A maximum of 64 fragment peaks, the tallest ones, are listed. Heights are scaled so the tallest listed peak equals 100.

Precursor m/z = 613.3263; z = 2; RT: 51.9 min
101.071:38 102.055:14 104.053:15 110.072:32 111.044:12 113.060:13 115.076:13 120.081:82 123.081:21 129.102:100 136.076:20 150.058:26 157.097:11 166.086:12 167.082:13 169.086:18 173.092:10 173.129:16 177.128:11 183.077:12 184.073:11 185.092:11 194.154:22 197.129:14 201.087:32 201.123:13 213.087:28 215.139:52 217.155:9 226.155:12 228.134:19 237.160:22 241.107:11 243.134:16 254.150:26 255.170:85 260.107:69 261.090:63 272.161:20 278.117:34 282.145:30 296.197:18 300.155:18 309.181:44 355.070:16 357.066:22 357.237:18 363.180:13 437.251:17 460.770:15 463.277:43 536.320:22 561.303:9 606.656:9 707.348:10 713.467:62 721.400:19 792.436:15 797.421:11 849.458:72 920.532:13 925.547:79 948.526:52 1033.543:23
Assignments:
150.058: y1 +M
278.117: y2 +Q
201.123: b2 +IS
437.251: b4 +VH
536.320: b5 +V
721.400: b7 +GQ
792.436: b8 +A
849.458: b9 +G
948.526: b10 +V
260.107: y2-18
261.090: y2-17
173.129: a2
920.532: a10
228.134: int AGV
101.071: imm Q
104.053: imm M
110.072: imm H
Peptide: ISVHVGQAGVQM (confident)
Elemental formula: C52H88N16O16S; Monoisotopic mass: 1224.6285 Da; Precursor error: +7.8 ppm; Intensity explained: 31%; Cleavages seen: 8 of 11; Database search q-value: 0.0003; Protein's organism: Mus musculus; Order taken from the database: I1-S2, V3-H4, G6-Q7

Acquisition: In terms of species, the sample is from Mus musculus. Sample details: material: brain; strain: C57BL/KS; genotype: Lepr db/+; health: lean control; time: age 15 weeks. Protease digestion: not performed. The peptide ions were fragmented by HCD.